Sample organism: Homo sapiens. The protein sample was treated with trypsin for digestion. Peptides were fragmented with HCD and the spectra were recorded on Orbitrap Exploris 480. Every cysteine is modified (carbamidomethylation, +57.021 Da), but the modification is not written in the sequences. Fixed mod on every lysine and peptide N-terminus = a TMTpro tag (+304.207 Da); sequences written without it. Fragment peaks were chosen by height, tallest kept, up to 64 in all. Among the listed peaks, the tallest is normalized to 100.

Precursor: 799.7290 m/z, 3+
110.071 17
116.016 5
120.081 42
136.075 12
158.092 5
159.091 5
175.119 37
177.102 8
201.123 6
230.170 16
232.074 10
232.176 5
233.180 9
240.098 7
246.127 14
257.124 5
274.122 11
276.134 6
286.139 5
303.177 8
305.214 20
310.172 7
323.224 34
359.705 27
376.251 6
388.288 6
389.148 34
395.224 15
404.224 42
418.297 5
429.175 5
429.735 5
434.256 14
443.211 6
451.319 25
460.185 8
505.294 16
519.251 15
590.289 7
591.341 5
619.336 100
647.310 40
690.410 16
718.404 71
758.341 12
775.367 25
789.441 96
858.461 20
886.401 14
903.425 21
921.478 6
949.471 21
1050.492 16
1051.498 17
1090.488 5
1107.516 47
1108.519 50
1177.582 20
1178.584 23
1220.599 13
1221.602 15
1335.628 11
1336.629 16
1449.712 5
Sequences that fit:
1) EANVACLDLGFQQGADTQR, 0.99
Modified residues: only the fixed ones
Calculated mass: 2396.1715 Da
Matched intensity: 79%
Cleavages seen: 18 of 18
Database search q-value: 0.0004
Measured neutral mass: 2396.165 Da
Order taken from the database: none
Peak labels: y1 at 175.119 | y2 at 303.177 | y3 at 404.224 | y4 at 519.251 | y5 at 590.289 | y6 at 647.310 | y7 at 775.367 | y8 at 903.425 | y9 at 1050.492 | y10 at 1107.516 | y11 at 1220.599 | y12 at 1335.628 | b1 at 434.256 | b2 at 505.294 | b3 at 619.336 | b4 at 718.404 | b5 at 789.441 | b6 at 949.471 | b8 at 1177.582 | y1-NH3 at 158.092 | y7-NH3 at 758.341 | y8-NH3 at 886.401 | y8-H2O^2 at 443.211 | y10-NH3 at 1090.488 | a3 at 591.341 | a4 at 690.410 | a6 at 921.478 | internal AC at 232.074 | internal CL-CO at 246.127 | internal QQ at 257.124 | internal CL at 274.122 | internal FQ at 276.134 | internal DLG at 286.139 | internal CLD at 389.148 | internal ACLD at 460.185 | immonium F at 120.081 | tag ion at 305.214 | y9 iso1 at 1051.498 | y10 iso1 at 1108.519 | b8 iso1 at 1178.584 | y11 iso1 at 1221.602 | y12 iso1 at 1336.629